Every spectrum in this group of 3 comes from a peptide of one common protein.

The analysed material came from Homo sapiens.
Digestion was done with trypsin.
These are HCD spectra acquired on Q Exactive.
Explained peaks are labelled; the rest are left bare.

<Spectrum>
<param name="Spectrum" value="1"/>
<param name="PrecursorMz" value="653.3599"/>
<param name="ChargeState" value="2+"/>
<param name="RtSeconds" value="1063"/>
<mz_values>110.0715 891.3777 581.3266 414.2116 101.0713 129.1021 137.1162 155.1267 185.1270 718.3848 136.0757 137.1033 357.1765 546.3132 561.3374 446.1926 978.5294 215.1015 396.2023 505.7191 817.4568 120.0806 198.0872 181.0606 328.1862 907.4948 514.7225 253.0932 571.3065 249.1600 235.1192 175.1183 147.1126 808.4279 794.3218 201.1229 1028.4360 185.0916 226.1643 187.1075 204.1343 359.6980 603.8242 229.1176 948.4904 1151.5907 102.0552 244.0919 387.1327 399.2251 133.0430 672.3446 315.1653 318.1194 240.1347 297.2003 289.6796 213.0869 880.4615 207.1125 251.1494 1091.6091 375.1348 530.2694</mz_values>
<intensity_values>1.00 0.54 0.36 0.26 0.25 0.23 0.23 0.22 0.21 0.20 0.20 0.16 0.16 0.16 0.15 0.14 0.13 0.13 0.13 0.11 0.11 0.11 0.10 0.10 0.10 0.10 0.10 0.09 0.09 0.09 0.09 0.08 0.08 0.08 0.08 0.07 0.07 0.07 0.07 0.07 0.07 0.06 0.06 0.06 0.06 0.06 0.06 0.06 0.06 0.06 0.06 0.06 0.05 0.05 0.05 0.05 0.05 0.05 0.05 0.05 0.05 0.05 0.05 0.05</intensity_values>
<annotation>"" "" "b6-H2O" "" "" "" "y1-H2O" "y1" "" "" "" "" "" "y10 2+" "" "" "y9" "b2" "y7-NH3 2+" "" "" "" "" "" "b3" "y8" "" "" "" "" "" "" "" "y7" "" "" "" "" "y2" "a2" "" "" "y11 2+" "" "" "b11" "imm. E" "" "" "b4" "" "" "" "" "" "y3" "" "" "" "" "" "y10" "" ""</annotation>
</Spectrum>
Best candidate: VDLAVTR(+10)DEAAK(+8)
Estimated confidence: near certain, 99%

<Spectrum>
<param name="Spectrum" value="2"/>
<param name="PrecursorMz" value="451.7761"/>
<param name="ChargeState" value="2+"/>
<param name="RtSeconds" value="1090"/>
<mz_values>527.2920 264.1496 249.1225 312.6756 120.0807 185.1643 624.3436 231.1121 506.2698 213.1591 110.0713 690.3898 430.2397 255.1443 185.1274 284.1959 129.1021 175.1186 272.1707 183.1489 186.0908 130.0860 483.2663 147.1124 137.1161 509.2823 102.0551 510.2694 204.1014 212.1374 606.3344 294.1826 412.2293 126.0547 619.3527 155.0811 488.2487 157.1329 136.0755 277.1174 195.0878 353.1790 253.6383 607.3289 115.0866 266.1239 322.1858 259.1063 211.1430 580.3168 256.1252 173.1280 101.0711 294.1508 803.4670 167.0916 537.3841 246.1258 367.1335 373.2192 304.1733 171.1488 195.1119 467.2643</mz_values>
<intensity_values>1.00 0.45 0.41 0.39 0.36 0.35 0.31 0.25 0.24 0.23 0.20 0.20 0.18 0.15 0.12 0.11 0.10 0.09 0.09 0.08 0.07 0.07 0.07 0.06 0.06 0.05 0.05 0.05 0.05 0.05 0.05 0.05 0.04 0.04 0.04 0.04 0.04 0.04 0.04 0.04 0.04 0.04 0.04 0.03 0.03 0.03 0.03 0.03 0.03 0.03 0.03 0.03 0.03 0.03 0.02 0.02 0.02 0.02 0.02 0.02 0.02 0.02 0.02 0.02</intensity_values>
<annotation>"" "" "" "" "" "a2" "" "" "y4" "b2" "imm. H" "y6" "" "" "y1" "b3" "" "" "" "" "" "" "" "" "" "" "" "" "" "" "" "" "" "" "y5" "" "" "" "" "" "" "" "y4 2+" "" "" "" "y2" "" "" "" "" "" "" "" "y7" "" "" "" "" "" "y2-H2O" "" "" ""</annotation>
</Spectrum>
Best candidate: VLALPSHR(+10)
Estimated confidence: near certain, 99%

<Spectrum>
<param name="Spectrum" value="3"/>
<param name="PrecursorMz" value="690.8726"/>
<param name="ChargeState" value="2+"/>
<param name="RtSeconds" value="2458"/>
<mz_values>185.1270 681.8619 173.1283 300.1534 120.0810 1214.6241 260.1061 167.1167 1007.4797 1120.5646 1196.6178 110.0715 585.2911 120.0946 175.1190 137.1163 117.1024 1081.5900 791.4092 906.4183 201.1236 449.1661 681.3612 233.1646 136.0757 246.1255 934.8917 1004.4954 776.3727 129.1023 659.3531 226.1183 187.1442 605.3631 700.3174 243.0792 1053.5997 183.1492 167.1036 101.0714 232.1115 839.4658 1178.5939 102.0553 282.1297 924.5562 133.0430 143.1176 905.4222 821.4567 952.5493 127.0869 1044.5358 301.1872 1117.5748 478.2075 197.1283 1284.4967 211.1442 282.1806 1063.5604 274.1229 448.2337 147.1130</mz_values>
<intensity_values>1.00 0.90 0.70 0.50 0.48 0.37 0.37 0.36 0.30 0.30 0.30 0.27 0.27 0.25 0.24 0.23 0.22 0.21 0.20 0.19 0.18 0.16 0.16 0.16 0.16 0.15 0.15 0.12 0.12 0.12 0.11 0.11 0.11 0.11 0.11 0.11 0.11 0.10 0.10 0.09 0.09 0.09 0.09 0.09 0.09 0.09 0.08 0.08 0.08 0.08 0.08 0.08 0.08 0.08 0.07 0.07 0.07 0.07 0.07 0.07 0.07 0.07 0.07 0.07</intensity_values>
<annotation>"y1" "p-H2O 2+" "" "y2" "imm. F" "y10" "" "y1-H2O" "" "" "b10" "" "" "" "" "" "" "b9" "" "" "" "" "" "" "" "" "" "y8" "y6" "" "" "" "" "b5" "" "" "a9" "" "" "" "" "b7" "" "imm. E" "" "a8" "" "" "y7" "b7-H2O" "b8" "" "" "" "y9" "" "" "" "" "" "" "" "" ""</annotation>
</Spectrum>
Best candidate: R(+10)PIVEFSLEDR(+10)
Estimated confidence: near certain, 99%

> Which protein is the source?
RNA-binding protein 28 (RBM28, Q9NW13).

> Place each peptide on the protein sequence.
VDLAVTRDEAAK (414-425), RPIVEFSLEDR (572-582), VLALPSHR (670-677).

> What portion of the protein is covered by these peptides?
That is 31 of 759 residues, so 4%.